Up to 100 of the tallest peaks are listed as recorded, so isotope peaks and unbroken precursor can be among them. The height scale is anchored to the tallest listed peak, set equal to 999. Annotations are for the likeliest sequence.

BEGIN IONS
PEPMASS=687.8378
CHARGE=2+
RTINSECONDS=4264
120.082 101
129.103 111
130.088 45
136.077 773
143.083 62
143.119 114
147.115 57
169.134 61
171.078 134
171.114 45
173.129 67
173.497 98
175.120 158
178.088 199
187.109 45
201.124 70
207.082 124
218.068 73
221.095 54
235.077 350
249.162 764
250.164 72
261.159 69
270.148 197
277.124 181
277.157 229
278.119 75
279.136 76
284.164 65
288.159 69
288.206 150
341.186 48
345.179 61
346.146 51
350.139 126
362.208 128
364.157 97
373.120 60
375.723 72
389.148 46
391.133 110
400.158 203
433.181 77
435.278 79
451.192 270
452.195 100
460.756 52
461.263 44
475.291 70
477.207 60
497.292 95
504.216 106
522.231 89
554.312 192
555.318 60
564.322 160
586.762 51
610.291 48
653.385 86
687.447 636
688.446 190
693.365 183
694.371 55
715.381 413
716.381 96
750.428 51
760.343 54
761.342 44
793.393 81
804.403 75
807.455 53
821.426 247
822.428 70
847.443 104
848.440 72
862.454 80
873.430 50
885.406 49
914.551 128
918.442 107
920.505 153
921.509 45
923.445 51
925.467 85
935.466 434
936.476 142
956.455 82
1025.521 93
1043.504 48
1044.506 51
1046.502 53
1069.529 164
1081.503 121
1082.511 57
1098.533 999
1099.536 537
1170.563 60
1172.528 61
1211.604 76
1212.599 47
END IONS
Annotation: [(120.08, "Imm-F"), (136.08, "Imm-Y"), (175.12, "y1"), (249.16, "a2"), (250.16, "a2 M+1"), (277.16, "b2"), (288.21, "y2"), (435.28, "y3"), (564.32, "y4"), (693.37, "y5"), (694.37, "y5 M+1"), (804.40, "y6-NH3"), (821.43, "y6"), (822.43, "y6 M+1"), (918.44, "y7-NH3"), (935.47, "y7"), (936.48, "y7 M+1"), (1081.50, "y8-NH3"), (1082.51, "y8-NH3 M+1"), (1098.53, "y8"), (1099.54, "y8 M+1"), (1211.60, "y9"), (1212.60, "y9 M+1")]
Potential peptides:
- YIYNQEEFLR | 99%
Chemical formula: C64H91N15O19 | Calculated mass: 1373.6616 Da | Precursor error: -0.4 ppm | Intensity explained: 42% | Observed mass: 1373.661 Da | Order taken from the database: none
Further peaks fit a co-eluting peptide: YGEYFPGTGDLR/2 at m/z 687.82, with b2 221.10, b3 350.14, y7 715.38, y8 862.45, y9 1025.52

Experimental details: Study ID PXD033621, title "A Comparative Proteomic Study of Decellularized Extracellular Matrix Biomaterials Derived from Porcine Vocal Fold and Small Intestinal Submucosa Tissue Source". The origin of the sample is Sus scrofa. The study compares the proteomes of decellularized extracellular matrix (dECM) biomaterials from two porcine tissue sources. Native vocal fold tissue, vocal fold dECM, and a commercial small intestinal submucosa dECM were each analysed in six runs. Recorded for this sample: material: small intestinal submucosa; treatment: decellularized (commercial). The protease here was trypsin. The mass spectrometer was Orbitrap Fusion.